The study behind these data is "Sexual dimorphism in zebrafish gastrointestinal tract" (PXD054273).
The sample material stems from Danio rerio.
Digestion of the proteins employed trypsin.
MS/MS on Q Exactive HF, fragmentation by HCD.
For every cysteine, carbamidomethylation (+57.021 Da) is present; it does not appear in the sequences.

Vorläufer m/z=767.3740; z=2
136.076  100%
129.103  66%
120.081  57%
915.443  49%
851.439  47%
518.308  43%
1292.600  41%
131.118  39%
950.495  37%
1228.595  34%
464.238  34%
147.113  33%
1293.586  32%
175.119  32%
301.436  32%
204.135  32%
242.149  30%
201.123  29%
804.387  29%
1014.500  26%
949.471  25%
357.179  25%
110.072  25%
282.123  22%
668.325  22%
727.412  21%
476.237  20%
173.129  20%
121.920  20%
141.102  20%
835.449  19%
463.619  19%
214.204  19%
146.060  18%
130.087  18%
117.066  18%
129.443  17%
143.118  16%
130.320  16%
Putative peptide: IQDYVM(ox)SYPFVR
P(correct): 0.99
Other possibilities: nothing close
Mods: oxidation on M6 | Molecular formula: C71H104N16O20S | Calculated mass: 1532.7334 Da | Error: +0.1 ppm | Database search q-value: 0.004 | Protein match: Trifunctional enzyme subunit alpha, mitochondrial (hadhab, A3KMH5) | Position in protein: 268-279 | Taxon: Danio rerio
Assignments:
m/z 136.076: Imm-Y
m/z 120.081: Imm-F
m/z 915.443: y7
m/z 851.439: y7-64
m/z 518.308: y4
m/z 1292.600: y10
m/z 1228.595: y10-64
m/z 175.119: y1
m/z 242.149: b2
m/z 1014.500: y8
m/z 357.179: b3